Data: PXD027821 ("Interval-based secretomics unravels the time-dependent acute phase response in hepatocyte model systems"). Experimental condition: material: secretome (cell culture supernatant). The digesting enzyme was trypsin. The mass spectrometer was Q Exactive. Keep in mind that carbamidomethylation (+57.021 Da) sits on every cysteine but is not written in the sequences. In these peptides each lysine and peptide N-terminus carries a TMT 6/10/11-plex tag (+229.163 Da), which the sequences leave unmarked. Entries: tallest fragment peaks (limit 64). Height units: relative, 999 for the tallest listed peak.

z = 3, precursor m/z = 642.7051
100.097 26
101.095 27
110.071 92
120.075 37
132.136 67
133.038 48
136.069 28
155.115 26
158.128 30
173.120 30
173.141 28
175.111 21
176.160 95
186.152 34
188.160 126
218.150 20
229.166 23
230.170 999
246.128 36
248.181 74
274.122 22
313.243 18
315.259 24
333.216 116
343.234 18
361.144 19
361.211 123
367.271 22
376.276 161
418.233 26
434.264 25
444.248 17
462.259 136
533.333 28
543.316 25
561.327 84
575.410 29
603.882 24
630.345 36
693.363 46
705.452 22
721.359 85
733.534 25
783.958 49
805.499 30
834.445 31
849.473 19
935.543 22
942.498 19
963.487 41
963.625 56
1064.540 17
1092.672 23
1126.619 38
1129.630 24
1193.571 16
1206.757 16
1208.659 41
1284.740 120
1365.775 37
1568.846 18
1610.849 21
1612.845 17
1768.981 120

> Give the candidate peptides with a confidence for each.
MTVCLETEKK
How sure: secure, 99%
Runners-up: none found

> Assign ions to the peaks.
intact tag 230.17
a1 333.22
b1 361.21
y2²⁺ 367.27
y1 376.28
a2 434.26
b2-H2O 444.25
b2 462.26
a3 533.33
b3-H2O 543.32
b3 561.33
a4 693.36
b4 721.36
y2 733.53
b5 834.45
b6 963.49
y4 963.63
b7 1064.54
y5 1092.67
b8 1193.57
y7 1365.78

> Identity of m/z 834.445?
Peak m/z 834.445 -> b5: the first 5 residues (MTVCL), charge 1+.